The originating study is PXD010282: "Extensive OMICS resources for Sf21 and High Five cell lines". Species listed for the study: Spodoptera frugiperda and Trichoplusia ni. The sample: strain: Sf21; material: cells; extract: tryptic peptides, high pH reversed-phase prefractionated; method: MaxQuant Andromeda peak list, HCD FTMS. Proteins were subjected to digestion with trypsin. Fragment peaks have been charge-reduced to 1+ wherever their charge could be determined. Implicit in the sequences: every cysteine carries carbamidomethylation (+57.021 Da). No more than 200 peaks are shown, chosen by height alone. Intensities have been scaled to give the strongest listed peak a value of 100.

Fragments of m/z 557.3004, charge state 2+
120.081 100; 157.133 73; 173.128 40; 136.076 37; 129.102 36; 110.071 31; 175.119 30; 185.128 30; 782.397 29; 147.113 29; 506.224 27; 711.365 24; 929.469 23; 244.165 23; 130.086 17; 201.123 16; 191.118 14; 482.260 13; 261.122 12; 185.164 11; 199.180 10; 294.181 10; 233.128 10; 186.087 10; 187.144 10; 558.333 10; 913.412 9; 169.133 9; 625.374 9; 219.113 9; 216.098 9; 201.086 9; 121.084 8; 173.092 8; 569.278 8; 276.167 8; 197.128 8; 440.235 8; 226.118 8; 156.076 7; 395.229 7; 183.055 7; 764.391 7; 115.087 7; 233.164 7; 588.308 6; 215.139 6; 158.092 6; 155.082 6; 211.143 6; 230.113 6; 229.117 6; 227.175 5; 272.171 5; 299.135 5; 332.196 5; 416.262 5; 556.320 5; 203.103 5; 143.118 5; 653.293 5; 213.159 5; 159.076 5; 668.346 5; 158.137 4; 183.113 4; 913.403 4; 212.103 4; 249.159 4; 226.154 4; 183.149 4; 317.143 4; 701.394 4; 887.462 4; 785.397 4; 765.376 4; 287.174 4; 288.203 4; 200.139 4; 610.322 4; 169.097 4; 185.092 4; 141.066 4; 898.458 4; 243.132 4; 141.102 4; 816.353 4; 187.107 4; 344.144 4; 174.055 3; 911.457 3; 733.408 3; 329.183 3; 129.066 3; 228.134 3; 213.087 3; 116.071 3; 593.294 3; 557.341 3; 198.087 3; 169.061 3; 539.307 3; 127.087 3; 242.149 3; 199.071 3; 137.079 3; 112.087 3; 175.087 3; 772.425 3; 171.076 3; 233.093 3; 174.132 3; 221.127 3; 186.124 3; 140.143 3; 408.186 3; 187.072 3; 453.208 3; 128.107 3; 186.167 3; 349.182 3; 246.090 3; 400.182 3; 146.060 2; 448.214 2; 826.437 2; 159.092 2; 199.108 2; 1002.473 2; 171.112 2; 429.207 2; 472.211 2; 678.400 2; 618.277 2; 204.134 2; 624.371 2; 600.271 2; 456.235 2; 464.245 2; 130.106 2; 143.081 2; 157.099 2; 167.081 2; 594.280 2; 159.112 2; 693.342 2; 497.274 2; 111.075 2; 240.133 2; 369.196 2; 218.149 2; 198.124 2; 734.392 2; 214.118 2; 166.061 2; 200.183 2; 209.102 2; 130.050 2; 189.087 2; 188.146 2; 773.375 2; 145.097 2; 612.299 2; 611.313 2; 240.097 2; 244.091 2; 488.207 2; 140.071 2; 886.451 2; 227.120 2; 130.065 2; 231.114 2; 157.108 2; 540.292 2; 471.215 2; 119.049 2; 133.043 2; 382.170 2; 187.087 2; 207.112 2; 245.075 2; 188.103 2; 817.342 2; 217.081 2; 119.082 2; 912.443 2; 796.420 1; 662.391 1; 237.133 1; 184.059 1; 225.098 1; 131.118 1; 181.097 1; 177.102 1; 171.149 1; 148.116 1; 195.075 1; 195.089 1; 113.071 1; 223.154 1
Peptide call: ALFATQSTFK, 0.99
Chemical formula: C52H80N12O15
Precursor mass error: -0.3 ppm
Matched intensity: 36%
Bond coverage: 8 of 9
Neutral mass: 1112.586 Da
Order not shown by the fragments: A1-L2
Fragment ions: 147.113 y1, 294.181 y2, 395.229 y3, 482.260 y4, 610.322 y5, 711.365 y6, 782.397 y7, 929.469 y8, 185.128 b2, 332.196 b3, 129.102 y1-H2O, 130.086 y1-NH3, 276.167 y2-H2O, 464.245 y4-H2O, 593.294 y5-NH3, 764.391 y7-H2O, 765.376 y7-NH3, 911.457 y8-H2O, 912.443 y8-NH3, 456.235 y8-H2O²⁺, 157.133 a2, 299.135 internal TQS-H2O, 317.143 internal TQS, 120.081 immonium F, 121.084 immonium F isotope, 148.116 y1 isotope, 158.137 a2 isotope